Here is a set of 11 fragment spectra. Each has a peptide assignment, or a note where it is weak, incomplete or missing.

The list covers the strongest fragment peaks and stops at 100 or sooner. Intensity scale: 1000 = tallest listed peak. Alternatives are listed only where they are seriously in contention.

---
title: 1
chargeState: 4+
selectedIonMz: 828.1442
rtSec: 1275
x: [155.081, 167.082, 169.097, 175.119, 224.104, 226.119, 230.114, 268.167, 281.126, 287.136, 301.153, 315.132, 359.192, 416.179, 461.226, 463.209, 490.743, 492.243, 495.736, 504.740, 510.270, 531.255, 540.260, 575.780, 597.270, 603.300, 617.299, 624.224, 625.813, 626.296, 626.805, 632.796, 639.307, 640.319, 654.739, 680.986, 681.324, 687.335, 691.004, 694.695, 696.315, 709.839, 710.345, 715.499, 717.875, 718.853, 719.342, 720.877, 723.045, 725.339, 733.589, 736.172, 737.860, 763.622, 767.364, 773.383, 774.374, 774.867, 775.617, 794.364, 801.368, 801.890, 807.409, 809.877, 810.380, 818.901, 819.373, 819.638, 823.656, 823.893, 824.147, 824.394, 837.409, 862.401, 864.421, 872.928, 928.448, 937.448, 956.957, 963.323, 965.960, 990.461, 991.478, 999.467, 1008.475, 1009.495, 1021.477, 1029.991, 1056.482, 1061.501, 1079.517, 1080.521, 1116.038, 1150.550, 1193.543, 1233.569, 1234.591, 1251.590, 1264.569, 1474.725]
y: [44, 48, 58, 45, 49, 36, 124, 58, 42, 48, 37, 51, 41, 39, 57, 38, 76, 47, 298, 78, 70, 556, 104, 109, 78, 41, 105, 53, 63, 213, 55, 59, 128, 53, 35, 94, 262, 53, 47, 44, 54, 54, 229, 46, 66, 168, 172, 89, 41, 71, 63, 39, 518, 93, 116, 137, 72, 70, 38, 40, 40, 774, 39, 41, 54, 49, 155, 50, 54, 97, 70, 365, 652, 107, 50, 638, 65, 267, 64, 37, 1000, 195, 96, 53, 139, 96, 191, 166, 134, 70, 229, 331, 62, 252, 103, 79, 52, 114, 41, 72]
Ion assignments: 175.119 -> y1 +R; 463.209 -> y3 +C[Carbamidomethyl]Q; 725.339 -> y5 +VY; 862.401 -> y6 +H; 999.467 -> y7 +H; 1056.482 -> y8 +G; 1193.543 -> y9 +H; 597.270 -> y9^2; 1264.569 -> y10 +A; 632.796 -> y10^2; 1474.725 -> y12 +PL; 737.860 -> y12^2; 492.243 -> y12^3; 773.383 -> y13^2 +A; 801.890 -> y14^2 +G; 837.409 -> y15^2 +A; 872.928 -> y16^2 +A; 937.448 -> y17^2 +E; 965.960 -> y18^2 +G; 1029.991 -> y19^2 +Q; 1080.521 -> y20^2 +T; 1116.038 -> y21^2 +A; 169.097 -> b2 +AP; 268.167 -> b3 +V; 510.270 -> b6 +GGQ; 639.307 -> b7 +E; 710.345 -> b8 +A; 767.364 -> b9 +G; 824.394 -> b10 +G; 1008.475 -> b12 +PS; 1079.517 -> b13 +A; 1150.550 -> b14 +A; 1251.590 -> b15 +T; 864.421 -> y16-NH3^2; 928.448 -> y17-H2O^2; 956.957 -> y18-H2O^2; 1021.477 -> y19-NH3^2; 990.461 -> b12-H2O; 1061.501 -> b13-H2O; 1233.569 -> b15-H2O; 1234.591 -> b15-NH3; 823.656 -> parent-H2O^4; 823.893 -> parent-NH3^4; 155.081 -> internal-GP; 226.119 -> internal-GAP; 230.114 -> internal-TQ; 287.136 -> internal-TQG; 301.153 -> internal-ATQ; 315.132 -> internal-GQE; 416.179 -> internal-TQGE; 824.147 -> parent-NH3^4 isotope
Peptide candidates:
1. APVGGQEAGGPSAATQGEAAGAPLAHGHHVYC[Carbamidomethyl]QR - 65%
2. PAVGGQEAGGPSAATQGEAAGAPLAHGHHVYC[Carbamidomethyl]QR - 30%

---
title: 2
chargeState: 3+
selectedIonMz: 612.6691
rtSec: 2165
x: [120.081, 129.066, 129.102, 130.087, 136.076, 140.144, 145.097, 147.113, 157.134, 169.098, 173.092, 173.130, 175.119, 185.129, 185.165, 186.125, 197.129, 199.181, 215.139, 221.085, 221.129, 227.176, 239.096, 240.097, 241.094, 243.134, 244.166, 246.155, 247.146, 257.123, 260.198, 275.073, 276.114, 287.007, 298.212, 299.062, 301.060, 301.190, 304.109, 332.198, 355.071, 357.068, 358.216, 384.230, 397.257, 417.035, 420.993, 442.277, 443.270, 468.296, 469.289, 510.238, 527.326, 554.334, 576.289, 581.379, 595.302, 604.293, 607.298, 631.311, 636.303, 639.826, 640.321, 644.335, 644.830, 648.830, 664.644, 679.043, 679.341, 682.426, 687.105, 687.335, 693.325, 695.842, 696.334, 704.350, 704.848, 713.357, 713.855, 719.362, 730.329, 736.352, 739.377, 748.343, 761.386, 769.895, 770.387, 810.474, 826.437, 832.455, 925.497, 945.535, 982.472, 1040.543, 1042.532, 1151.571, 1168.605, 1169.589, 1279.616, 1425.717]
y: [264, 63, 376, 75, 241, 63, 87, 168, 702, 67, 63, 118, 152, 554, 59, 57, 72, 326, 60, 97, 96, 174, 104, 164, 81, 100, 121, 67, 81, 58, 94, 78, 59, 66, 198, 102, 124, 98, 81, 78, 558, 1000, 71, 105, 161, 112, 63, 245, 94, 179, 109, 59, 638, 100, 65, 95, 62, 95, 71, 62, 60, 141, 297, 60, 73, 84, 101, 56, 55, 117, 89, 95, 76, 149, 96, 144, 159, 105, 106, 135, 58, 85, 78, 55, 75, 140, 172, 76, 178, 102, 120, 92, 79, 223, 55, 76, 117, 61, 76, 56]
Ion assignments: 147.113 -> y1 +K; 260.198 -> y2 +I; 397.257 -> y3 +H; 468.296 -> y4 +A; 581.379 -> y5 +L; 682.426 -> y6 +T; 810.474 -> y7 +Q; 925.497 -> y8 +D; 1040.543 -> y9 +D; 1168.605 -> y10 +Q; 648.830 -> y11^2 +Q; 1425.717 -> y12 +E; 713.357 -> y12^2; 769.895 -> y13^2 +L; 826.437 -> y14^2 +L; 185.129 -> b2 +AL; 298.212 -> b3 +L; 129.102 -> y1-H2O; 130.087 -> y1-NH3; 1151.571 -> y10-NH3; 576.289 -> y10-NH3^2; 1279.616 -> y11-NH3; 639.826 -> y11-H2O^2; 640.321 -> y11-NH3^2; 704.350 -> y12-H2O^2; 704.848 -> y12-NH3^2; 761.386 -> y13-NH3^2; 157.134 -> a2; 713.855 -> y12^2 isotope
Peptide candidates:
1. ALLLEQQDDQTLAHIK - 99%

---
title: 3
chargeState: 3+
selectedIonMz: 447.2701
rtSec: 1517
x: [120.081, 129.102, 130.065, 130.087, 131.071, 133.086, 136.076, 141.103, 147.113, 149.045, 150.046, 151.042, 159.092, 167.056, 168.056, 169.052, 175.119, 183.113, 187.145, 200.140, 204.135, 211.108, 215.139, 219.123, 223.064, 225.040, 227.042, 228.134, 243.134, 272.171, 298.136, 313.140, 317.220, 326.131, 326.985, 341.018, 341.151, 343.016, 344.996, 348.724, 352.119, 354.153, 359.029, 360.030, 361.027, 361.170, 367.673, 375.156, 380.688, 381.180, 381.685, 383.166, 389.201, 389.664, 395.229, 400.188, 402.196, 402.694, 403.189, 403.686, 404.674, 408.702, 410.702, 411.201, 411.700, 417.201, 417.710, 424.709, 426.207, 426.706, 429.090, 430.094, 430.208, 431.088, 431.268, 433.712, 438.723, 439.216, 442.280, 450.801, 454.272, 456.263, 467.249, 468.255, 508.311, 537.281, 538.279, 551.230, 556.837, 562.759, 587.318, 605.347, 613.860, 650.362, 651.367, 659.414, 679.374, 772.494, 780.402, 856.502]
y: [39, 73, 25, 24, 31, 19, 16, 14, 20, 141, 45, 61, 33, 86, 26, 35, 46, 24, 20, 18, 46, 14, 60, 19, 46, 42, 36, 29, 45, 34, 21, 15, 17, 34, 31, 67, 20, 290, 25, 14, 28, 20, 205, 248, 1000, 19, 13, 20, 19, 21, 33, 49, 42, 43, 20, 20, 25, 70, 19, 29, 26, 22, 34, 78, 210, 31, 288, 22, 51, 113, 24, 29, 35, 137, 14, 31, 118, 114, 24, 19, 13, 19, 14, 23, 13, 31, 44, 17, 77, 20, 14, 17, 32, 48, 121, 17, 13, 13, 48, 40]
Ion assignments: 147.113 -> y1 +K; 204.135 -> y2 +G; 317.220 -> y3 +I; 659.414 -> y6 +KDV; 772.494 -> y7 +I; 450.801 -> y8^2 +K; 508.311 -> y9^2 +D; 556.837 -> y10^2 +P; 613.860 -> y11^2 +N; 228.134 -> b2 +IN; 129.102 -> y1-H2O; 130.087 -> y1-NH3; 442.280 -> y8-NH3^2; 605.347 -> y11-NH3^2; 211.108 -> b2-NH3; 200.140 -> a2
Peptide candidates:
1. INPDKIKDVIGK - 90%

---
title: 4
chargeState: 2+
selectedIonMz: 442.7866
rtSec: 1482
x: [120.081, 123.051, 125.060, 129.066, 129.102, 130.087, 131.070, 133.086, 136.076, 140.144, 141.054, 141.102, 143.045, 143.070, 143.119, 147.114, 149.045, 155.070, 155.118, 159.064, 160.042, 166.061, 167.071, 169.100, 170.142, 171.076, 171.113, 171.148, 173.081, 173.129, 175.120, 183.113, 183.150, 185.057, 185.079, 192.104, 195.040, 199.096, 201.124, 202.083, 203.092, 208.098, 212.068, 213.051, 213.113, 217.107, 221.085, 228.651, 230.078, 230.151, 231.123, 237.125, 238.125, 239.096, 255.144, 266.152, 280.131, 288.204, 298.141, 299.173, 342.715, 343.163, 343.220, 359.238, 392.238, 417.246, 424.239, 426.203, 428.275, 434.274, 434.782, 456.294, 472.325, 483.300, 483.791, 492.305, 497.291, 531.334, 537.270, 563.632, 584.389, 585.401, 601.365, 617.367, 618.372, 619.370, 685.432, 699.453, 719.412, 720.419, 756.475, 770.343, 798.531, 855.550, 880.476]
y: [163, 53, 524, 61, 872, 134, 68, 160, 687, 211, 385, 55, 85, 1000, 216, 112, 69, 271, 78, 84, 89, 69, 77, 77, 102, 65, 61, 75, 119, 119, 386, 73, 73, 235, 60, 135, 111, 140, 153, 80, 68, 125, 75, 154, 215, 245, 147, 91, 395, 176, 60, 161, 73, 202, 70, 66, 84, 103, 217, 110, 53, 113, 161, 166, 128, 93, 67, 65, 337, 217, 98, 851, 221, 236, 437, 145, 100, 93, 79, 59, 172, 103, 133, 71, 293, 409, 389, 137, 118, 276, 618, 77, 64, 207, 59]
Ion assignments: 175.120 -> y1 +R; 288.204 -> y2 +L; 359.238 -> y3 +A; 472.325 -> y4 +I; 699.453 -> y6 +NL; 756.475 -> y7 +G; 169.100 -> b2-NH3; 434.274 -> parent-NH3^2
Peptide candidates:
1. KGNLIALR - 90%

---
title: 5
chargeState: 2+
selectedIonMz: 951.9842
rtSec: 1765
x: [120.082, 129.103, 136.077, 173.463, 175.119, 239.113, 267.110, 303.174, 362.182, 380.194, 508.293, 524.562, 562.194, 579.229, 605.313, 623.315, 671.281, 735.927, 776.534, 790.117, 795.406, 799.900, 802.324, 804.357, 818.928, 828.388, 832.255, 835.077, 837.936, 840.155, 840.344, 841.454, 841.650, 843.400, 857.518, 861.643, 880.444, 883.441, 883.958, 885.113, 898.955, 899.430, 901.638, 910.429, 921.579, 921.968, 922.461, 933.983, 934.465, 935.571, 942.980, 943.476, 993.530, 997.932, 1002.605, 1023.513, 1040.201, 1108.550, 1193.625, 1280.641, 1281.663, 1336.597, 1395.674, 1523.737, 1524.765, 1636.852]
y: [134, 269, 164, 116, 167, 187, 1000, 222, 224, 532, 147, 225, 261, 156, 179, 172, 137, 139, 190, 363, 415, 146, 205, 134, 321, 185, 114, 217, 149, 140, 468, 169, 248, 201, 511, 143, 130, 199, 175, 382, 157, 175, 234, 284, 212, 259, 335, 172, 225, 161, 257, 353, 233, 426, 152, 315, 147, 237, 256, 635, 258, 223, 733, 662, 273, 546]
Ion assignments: 175.119 -> y1 +R; 303.174 -> y2 +Q; 795.406 -> y6; 910.429 -> y7 +D; 1023.513 -> y8 +L; 1193.625 -> y10 +GL; 1280.641 -> y11 +S; 1395.674 -> y12 +D; 1636.852 -> y14 +IK; 818.928 -> y14^2; 883.441 -> y15^2 +E; 267.110 -> b2 +HE; 380.194 -> b3 +I; 508.293 -> b4 +K; 623.315 -> b5 +D; 880.444 -> b8 +SGL; 993.530 -> b9 +L; 1108.550 -> b10 +D; 362.182 -> b3-H2O; 605.313 -> b5-H2O; 239.113 -> a2; 942.980 -> parent-H2O^2; 943.476 -> parent-NH3^2; 136.077 -> immonium Y
Peptide candidates:
1. HEIKDSGLLDYTEVQR - 99%

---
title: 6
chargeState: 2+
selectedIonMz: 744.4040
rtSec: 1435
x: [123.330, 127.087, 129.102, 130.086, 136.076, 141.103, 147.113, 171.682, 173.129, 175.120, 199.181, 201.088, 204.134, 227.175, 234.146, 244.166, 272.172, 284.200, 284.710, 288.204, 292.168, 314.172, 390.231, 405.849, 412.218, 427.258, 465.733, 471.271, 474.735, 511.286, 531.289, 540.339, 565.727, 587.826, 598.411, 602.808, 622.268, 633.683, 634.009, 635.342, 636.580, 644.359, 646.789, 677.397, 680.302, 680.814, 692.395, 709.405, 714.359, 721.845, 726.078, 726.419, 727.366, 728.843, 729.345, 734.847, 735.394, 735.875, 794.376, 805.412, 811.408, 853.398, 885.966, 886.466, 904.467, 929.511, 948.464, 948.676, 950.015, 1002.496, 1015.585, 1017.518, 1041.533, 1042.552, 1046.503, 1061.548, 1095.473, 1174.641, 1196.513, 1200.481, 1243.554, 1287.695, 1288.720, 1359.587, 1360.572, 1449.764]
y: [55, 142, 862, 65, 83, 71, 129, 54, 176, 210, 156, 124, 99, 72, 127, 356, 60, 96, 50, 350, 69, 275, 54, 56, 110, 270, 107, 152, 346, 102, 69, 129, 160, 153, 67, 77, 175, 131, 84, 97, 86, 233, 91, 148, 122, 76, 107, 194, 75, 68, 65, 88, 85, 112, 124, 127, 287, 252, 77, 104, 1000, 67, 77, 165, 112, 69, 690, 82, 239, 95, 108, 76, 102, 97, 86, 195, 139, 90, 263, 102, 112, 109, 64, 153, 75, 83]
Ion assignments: 175.120 -> y1 +R; 272.172 -> y2 +P; 471.271 -> y4 +AQ; 714.359 -> y6 +QD; 811.408 -> y7 +P; 948.464 -> y8 +H; 474.735 -> y8^2; 1061.548 -> y9 +I; 1174.641 -> y10 +L; 587.826 -> y10^2; 1287.695 -> y11 +I; 644.359 -> y11^2; 201.088 -> b2 +EA; 314.172 -> b3 +I; 427.258 -> b4 +L; 540.339 -> b5 +I; 677.397 -> b6 +H; 1017.518 -> b9 +PQD; 794.376 -> y7-NH3; 465.733 -> y8-H2O^2; 735.394 -> parent-H2O^2; 735.875 -> parent-NH3^2
Peptide candidates:
1. EAILIHPQDAQPR - 99%

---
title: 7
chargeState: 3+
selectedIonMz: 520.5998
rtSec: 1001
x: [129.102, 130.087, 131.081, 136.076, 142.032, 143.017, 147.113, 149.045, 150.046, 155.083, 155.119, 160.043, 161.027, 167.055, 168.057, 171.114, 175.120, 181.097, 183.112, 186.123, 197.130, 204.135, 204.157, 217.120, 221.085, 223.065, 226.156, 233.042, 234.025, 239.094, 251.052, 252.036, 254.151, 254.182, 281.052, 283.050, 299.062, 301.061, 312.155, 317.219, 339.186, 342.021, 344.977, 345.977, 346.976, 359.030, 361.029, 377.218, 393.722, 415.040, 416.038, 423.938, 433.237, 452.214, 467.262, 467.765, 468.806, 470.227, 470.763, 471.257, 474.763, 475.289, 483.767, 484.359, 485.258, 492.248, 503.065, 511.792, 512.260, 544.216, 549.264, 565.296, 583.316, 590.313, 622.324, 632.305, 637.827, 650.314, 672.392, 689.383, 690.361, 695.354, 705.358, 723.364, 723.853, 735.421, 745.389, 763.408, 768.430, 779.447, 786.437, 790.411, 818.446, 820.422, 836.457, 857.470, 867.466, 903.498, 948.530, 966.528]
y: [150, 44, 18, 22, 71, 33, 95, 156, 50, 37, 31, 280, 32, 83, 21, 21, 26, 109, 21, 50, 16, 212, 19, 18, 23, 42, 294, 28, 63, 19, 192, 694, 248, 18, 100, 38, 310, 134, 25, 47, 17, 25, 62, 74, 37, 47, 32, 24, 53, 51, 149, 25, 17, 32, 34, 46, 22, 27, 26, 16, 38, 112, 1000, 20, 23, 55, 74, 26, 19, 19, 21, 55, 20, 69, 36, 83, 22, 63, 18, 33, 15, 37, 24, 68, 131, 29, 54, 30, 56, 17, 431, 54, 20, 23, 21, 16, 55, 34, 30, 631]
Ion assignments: 175.120 -> y1 +R; 790.411 -> y6; 903.498 -> y7 +I; 637.827 -> y10^2 +AYH; 695.354 -> y11^2 +D; 723.853 -> y12^2 +G; 171.114 -> b2 +LG; 512.260 -> y8-NH3^2; 136.076 -> immonium Y
Peptide candidates:
1. LGDAYHITEKQER - 90%

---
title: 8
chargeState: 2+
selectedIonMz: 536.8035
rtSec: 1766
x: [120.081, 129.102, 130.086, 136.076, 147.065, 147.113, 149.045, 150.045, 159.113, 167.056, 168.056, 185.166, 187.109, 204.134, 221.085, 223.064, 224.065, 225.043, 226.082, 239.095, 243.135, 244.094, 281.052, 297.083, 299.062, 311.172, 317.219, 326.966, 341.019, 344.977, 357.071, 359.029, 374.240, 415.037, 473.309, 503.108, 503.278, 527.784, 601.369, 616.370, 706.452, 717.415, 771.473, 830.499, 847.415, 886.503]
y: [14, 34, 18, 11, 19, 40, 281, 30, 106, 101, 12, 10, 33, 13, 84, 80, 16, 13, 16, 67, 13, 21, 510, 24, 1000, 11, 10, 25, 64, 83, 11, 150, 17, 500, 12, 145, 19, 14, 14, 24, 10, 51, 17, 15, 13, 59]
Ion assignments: 147.113 -> y1 +K; 204.134 -> y2 +G; 317.219 -> y3 +I; 374.240 -> y4 +G; 473.309 -> y5 +V; 601.369 -> y6 +Q; 771.473 -> y8 +GI; 886.503 -> y9 +D; 187.109 -> b2 +SV; 129.102 -> y1-H2O; 130.086 -> y1-NH3; 159.113 -> a2
Peptide candidates:
1. SVDGIQVGIGK - 90%

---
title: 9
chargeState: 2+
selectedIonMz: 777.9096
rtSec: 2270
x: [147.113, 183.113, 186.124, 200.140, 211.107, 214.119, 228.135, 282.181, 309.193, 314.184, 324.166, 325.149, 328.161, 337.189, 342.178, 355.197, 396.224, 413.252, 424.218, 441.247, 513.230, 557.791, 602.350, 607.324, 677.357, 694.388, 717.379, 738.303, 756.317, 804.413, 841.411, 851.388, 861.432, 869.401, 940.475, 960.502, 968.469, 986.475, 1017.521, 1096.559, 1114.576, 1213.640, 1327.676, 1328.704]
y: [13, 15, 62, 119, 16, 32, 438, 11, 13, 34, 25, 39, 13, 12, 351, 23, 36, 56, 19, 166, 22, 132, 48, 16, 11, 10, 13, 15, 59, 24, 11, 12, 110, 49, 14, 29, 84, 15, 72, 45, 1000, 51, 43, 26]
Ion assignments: 147.113 -> y1 +K; 602.350 -> y5; 717.379 -> y6 +D; 804.413 -> y7 +S; 861.432 -> y8 +G; 960.502 -> y9 +V; 1017.521 -> y10 +G; 1114.576 -> y11 +P; 557.791 -> y11^2; 1213.640 -> y12 +V; 607.324 -> y12^2; 1327.676 -> y13 +N; 228.135 -> b2 +NL; 342.178 -> b3 +N; 441.247 -> b4 +V; 694.388 -> b7 +PGV; 1096.559 -> y11-H2O; 211.107 -> b2-NH3; 324.166 -> b3-H2O; 325.149 -> b3-NH3; 424.218 -> b4-NH3; 677.357 -> b7-NH3; 200.140 -> a2; 314.184 -> a3; 413.252 -> a4; 186.124 -> internal-NV-CO; 214.119 -> internal-NV; 513.230 -> internal-PGVGSD
Peptide candidates:
1. NLNVPGVGSDQDLVK - 99%

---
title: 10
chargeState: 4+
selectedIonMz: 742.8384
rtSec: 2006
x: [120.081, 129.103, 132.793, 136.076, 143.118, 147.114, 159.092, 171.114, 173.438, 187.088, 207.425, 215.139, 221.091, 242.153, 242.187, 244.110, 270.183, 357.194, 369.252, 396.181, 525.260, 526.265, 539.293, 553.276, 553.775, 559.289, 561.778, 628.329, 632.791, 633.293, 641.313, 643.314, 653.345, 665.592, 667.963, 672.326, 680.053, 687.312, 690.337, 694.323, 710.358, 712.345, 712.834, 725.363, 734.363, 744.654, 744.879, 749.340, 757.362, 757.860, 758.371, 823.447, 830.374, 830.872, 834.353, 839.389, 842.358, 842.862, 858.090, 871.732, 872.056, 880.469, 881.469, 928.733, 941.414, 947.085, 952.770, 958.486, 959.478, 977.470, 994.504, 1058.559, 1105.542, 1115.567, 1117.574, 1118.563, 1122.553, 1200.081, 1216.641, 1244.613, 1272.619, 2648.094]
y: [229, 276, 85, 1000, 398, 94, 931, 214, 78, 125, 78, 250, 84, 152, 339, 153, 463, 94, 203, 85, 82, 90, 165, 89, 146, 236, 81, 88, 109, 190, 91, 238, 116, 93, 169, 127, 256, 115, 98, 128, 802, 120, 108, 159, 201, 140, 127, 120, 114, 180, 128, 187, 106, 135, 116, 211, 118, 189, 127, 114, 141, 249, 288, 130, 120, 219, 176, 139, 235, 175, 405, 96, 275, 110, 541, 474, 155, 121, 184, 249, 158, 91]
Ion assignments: 147.114 -> y1 +K; 539.293 -> y5; 653.345 -> y6 +N; 710.358 -> y7 +G; 823.447 -> y8 +I; 880.469 -> y9 +G; 994.504 -> y10 +N; 1122.553 -> y11 +Q; 561.778 -> y11^2; 643.314 -> y12^2 +Y; 757.362 -> y15^2 +GNG; 171.114 -> b2 +LG; 357.194 -> b3 +W; 842.358 -> b15^2; 941.414 -> b26^3; 129.103 -> y1-H2O; 977.470 -> y10-NH3; 1105.542 -> y11-NH3; 553.276 -> y11-NH3^2; 830.374 -> y16-NH3^2; 143.118 -> a2; 120.081 -> immonium F; 136.076 -> immonium Y; 159.092 -> immonium W; 757.860 -> y15^2 isotope; 830.872 -> y16-NH3^2 isotope; 842.862 -> b15^2 isotope
Peptide candidates:
1. LGWSQYHDTGFYGNGYQNGIGNGPTHK - 90%

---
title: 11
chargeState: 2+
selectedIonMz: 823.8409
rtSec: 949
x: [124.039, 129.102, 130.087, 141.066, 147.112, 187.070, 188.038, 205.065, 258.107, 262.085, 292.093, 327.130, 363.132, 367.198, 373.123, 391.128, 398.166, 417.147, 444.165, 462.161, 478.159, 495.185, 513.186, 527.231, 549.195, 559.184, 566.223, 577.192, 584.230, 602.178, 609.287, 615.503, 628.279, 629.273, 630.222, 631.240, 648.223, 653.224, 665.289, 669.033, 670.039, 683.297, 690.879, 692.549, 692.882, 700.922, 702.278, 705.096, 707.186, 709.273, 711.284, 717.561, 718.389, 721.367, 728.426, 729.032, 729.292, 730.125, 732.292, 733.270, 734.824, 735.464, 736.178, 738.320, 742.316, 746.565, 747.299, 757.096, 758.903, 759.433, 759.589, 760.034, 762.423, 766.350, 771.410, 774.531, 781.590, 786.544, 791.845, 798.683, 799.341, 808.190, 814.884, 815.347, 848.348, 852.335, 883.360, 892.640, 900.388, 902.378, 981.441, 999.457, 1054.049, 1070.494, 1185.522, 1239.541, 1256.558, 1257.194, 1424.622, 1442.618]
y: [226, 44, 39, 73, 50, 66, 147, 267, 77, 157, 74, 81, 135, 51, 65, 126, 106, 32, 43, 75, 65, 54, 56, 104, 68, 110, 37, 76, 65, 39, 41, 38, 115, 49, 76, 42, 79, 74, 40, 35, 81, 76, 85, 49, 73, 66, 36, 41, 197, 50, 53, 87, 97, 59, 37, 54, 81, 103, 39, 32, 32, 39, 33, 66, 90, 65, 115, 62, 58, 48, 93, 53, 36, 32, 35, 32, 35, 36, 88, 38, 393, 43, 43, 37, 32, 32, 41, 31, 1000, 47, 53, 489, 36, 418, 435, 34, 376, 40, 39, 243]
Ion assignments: 147.112 -> y1 +K; 367.198 -> y3 +GY; 527.231 -> y4 +C[Carbamidomethyl]; 628.279 -> y5 +T; 742.316 -> y6 +N; 799.341 -> y7 +G; 900.388 -> y8 +T; 999.457 -> y9 +V; 1070.494 -> y10 +A; 1185.522 -> y11 +D; 1256.558 -> y12 +A; 1442.618 -> y14 +GE; 205.065 -> b2 +GM[Oxidation]; 262.085 -> b3 +G; 391.128 -> b4 +E; 462.161 -> b5 +A; 577.192 -> b6 +D; 648.223 -> b7 +A; 747.299 -> b8 +V; 848.348 -> b9 +T; 129.102 -> y1-H2O; 130.087 -> y1-NH3; 883.360 -> y8-NH3; 981.441 -> y9-H2O; 1239.541 -> y12-NH3; 1424.622 -> y14-H2O; 141.066 -> b2-CH4SO; 327.130 -> b4-CH4SO; 398.166 -> b5-CH4SO; 559.184 -> b6-H2O; 584.230 -> b7-CH4SO; 630.222 -> b7-H2O; 683.297 -> b8-CH4SO; 729.292 -> b8-H2O; 363.132 -> a4; 549.195 -> a6; 791.845 -> parent-CH4SO^2; 187.070 -> internal-GE; 258.107 -> internal-GEA
Peptide candidates:
1. GM[Oxidation]GEADAVTGNTC[Carbamidomethyl]GYK - 99%

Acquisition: Digestion protease: trypsin. Spectra were acquired by HCD fragmentation; the instrument was LTQ Orbitrap Elite.